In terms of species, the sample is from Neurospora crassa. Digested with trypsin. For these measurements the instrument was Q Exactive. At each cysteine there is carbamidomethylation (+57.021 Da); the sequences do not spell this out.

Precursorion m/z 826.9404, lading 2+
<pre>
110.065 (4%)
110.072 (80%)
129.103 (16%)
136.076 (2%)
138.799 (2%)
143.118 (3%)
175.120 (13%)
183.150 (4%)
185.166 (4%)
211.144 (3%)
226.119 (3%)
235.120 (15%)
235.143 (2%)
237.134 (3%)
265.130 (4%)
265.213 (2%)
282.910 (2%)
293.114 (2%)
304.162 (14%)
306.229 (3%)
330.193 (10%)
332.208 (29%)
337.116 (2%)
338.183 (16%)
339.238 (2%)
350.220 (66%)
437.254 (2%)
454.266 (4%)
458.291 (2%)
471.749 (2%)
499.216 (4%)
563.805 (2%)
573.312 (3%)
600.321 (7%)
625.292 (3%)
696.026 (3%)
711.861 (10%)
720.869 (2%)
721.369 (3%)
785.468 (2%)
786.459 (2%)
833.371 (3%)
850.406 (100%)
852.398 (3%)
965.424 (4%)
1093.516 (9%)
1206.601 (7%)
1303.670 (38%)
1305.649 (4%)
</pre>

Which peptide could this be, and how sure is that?
LVHPLKDPQTGEYR
Confidence: confident
Also possible: n/a

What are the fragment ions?
imm. H = 110.072; imm. Y = 136.076; y1 = 175.120; internal PL-CO = 183.150; a2 = 185.166; internal PL = 211.144; internal PQ = 226.119; internal HP = 235.120; internal VH = 237.134; internal EY = 293.114; b3-H2O = 332.208; y2 = 338.183; internal PLK = 339.238; b3 = 350.220; internal PLKD = 454.266; y5 = 625.292; y12-H2O 2+ = 711.861; y12 2+ = 720.869; y12 2+ isotope = 721.369; b7-H2O = 785.468; b7-NH3 = 786.459; y7-NH3 = 833.371; y7 = 850.406; y8 = 965.424; y9 = 1093.516; y10 = 1206.601; y11 = 1303.670

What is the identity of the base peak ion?
m/z 850.406: y7, the last 7 residues (PQTGEYR), charge 1+.

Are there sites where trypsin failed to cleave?
Missed cleavages: 1; C-terminal to K6.